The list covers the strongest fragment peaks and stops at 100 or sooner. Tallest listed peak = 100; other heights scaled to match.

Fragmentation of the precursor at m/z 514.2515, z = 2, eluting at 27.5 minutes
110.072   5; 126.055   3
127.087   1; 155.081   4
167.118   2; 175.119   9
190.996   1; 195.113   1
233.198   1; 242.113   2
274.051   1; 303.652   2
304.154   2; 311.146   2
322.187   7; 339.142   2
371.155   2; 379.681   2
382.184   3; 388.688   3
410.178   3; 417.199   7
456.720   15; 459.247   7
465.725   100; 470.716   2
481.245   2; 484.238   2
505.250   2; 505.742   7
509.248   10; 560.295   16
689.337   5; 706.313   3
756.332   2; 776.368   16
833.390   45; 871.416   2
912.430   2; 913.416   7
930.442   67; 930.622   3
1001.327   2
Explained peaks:
imm H 110.072
int PG-CO 127.087
int PG 155.081
a2 167.118
y1 175.119
b2 195.113
int PGS 242.113
y2 322.187
int PGSE 371.155
y6-H2O(2+) 379.681
y6(2+) 388.688
y7(2+) 417.199
y8-H2O(2+) 456.720
y3 459.247
y8(2+) 465.725
parent-H2O(2+) 505.250
parent-NH3(2+) 505.742
y4 560.295
y5 689.337
b7 706.313
y6 776.368
y7 833.390
y8-H2O 912.430
y8-NH3 913.416
y8 930.442
Peptide: PPGSETHFR (99%)
PTMs: none
Formula: C45H66N14O14
Monoisotopic mass: 1026.4883 Da
Precursor mass error: +0.1 ppm
Protein match: BolA-like protein 1 (BOLA1, Q9Y3E2)
Protein's organism: Homo sapiens
Stretches of unproven order: none

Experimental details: Material from Homo sapiens was analysed. The fragmentation method was HCD.